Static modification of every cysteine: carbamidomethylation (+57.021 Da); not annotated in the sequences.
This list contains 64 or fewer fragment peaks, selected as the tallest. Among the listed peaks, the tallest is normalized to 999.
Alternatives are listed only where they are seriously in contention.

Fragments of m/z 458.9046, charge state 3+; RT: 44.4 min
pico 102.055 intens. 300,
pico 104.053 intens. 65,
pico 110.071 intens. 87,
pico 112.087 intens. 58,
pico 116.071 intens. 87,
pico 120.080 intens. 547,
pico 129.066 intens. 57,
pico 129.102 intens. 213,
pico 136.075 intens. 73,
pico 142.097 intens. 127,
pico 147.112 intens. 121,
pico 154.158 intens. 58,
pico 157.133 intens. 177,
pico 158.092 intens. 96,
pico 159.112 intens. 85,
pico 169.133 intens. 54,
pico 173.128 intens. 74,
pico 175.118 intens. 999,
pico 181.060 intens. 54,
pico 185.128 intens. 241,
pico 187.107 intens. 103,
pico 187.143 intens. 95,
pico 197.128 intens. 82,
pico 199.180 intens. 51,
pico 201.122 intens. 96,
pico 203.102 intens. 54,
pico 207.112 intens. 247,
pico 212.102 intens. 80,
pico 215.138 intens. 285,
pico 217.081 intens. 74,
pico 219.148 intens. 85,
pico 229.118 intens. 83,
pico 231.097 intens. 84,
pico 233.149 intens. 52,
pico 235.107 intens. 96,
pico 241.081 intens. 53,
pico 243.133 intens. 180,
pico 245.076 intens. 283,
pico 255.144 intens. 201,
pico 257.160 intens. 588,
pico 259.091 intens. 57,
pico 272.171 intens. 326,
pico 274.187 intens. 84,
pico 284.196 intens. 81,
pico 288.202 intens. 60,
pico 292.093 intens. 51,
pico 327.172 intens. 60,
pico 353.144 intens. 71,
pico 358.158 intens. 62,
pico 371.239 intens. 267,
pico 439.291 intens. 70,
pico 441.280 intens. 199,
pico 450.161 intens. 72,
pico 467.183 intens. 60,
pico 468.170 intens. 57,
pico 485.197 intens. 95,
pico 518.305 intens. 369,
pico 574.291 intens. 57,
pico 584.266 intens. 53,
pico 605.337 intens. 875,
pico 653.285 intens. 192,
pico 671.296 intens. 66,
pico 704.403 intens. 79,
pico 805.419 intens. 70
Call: NPDGTVSVSFVPR
Confidence: 99%
Mods: none | Formula: C60H95N17O20 | Theoretical neutral mass: 1373.6939 Da | Precursor error: -1.4 ppm | Matched intensity: 53% | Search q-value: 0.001 | Precursor neutral mass: 1373.692 Da
Annotated peaks: 175.118: y1; 605.337: y5; 120.080: F immonium; 518.305: y4; 272.171: y2; 371.239: y3; 207.112: internal SF-CO; 255.144: y2-NH3; 653.285: b7-H2O; 187.107: internal VS; 201.122: internal TV; 235.107: internal SF; 158.092: y1-NH3; 485.197: b5; 159.112: internal VS-CO; 197.128: internal VP; 212.102: b2; 704.403: y6; 173.128: internal TV-CO; 671.296: b7; 467.183: b5-H2O; 112.087: R-NH3 immonium; 468.170: b5-NH3; 169.133: internal VP-CO; 584.266: b6

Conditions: Organism of origin: Actinia fragacea. Experimental condition: extract: SDT buffer protein extract, trypsin digest. Digestion: trypsin. MS used: Q Exactive HF.